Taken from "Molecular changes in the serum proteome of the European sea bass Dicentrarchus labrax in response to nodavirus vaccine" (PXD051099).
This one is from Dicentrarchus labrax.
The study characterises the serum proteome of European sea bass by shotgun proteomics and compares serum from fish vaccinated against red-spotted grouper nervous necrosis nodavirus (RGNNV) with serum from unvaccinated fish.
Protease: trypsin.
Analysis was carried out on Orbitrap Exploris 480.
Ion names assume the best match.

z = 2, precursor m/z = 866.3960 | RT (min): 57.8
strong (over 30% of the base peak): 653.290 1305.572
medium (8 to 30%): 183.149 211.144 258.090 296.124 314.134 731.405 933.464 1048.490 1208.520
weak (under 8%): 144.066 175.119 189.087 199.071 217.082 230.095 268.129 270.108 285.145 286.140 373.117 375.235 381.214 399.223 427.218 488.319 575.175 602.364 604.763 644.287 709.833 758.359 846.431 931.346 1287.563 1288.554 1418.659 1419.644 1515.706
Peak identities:
175.119  y1
375.235  y3
488.319  y4
602.364  y5
731.405  y6
846.431  y7
933.464  y8
1048.490  y9
1208.520  y10
604.763  y10²⁺
1305.572  y11
653.290  y11²⁺
1418.659  y12
709.833  y12²⁺
1515.706  y13
758.359  y13²⁺
217.082  b2
314.134  b3
427.218  b4
1287.563  y11-H2O
1288.554  y11-NH3
644.287  y11-H2O²⁺
199.071  b2-H2O
296.124  b3-H2O
189.087  a2
286.140  a3
399.223  a4
183.149  internal PL-CO
211.144  internal PL
230.095  internal PC(cam)-CO
258.090  internal PC(cam)
373.117  internal PC(cam)D
575.175  internal PC(cam)DSD
Assignment: DTPLPC(cam)DSDENISIR, 99%
Modifications: carbamidomethylation on C6
Monoisotopic mass: 1730.7781 Da
Share of listed intensity explained: 97%
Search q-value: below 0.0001
Observed mass: 1730.777 Da